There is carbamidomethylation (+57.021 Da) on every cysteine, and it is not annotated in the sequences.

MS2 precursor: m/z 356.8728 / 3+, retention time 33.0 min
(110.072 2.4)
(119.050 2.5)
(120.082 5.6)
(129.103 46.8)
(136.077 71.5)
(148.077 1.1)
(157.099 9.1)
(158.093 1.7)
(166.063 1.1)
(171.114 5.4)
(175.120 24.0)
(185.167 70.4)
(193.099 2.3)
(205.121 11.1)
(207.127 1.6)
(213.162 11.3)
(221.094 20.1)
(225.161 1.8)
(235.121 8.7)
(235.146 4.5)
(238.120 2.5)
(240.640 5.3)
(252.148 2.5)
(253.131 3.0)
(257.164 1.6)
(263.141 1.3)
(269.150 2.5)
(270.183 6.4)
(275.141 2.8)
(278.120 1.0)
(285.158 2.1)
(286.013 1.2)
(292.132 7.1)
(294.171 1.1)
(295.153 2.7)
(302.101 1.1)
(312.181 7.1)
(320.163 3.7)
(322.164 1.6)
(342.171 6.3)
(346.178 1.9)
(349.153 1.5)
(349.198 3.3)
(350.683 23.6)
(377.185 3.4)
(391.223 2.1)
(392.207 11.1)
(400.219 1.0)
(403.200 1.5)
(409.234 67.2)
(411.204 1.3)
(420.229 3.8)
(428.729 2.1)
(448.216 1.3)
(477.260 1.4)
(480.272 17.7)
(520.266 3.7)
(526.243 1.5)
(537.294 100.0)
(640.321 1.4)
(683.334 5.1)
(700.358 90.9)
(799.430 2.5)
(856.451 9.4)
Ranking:
#1 VIGVYGAPHR (very strong)
Mods: none
Chemical formula: C49H77N15O12
Share of listed intensity explained: 93%
Cleavages seen: 8 of 9
Source protein: Doublecortin domain-containing protein 2B (DCDC2B, A2VCK2)
Position in protein: 285-294
Taxon: Homo sapiens
Measured neutral mass: 1067.597 Da
Residues the ladder does not order: V1-I2
Marked peaks: 110.072 is immonium H; 129.103 is internal GV-CO; 136.077 is immonium Y; 157.099 is internal GV; 158.093 is y1-NH3+; 171.114 is internal IG; 175.120 is y1+; 185.167 is a2+; 193.099 is internal YG-CO; 205.121 is y3++; 207.127 is internal PH-CO; 213.162 is b2+; 221.094 is internal YG; 235.121 is internal PH; 235.146 is internal VY-CO; 240.640 is y4++; 263.141 is internal VY; 269.150 is y5++; 270.183 is b3+; 292.132 is internal YGA; 294.171 is y2-H2O+; 295.153 is y2-NH3+; 312.181 is y2+; 320.163 is internal GVY; 342.171 is y6-NH3++; 350.683 is y6++; 377.185 is internal GVYG; 391.223 is y3-H2O+; 392.207 is y3-NH3+; 400.219 is y7++; 409.234 is y3+; 428.729 is y8++; 480.272 is y4+; 520.266 is y5-NH3+; 537.294 is y5+; 683.334 is y6-NH3+; 700.358 is y6+; 799.430 is y7+; 856.451 is y8+

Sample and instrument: Sample: Homo sapiens. The technique used to fragment the peptides was HCD.